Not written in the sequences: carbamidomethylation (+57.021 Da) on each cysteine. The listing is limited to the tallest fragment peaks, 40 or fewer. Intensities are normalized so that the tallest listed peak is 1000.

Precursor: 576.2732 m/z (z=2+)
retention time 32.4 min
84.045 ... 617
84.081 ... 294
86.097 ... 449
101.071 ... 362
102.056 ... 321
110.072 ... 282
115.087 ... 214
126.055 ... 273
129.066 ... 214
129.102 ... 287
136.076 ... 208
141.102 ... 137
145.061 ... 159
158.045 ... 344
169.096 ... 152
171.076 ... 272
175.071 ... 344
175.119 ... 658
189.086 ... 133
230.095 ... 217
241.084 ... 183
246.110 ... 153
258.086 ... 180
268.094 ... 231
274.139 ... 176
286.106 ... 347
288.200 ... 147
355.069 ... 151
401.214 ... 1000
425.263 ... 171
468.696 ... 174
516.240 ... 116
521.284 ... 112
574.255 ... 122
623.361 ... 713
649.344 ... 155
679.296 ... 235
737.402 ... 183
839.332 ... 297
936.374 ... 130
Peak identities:
y(5)	623.361
y(1)	175.119
imm(E-H2O)	84.045
imm(L/I)	86.097
imm(Q)	101.071
b(2)	286.106
b(1)	158.045
imm(E)	102.056
imm(H)	110.072
b(2)-H2O	268.094
y(6)	737.402
y(3)	425.263
y(2)	288.200
Proposed sequence: (+27.99)-EQENPTHLR
P(correct): 0.85
Next best: none close
Calculated monoisotopic mass: 1150.5367 Da
Mass error: -4.2 ppm
Explained intensity: 44%
Backbone bonds with an ion: 7 of 8
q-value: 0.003
Source protein: pyridoxal kinase (Tb06.5F5.240, D6XI07)
Species: Trypanosoma brucei
Measured neutral mass: 1150.532 Da
Order not fixed by the main ion series: P5-T6

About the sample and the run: Biological source: Trypanosoma brucei. Recorded for this sample: material: culture supernatant (released proteins); medium: Creek's Minimal Medium without serum; time: stumpy form; extract: acetone-precipitated protein, in-gel trypsin digest. Protease for the digest: trypsin. Mass spectrometer used: Q Exactive.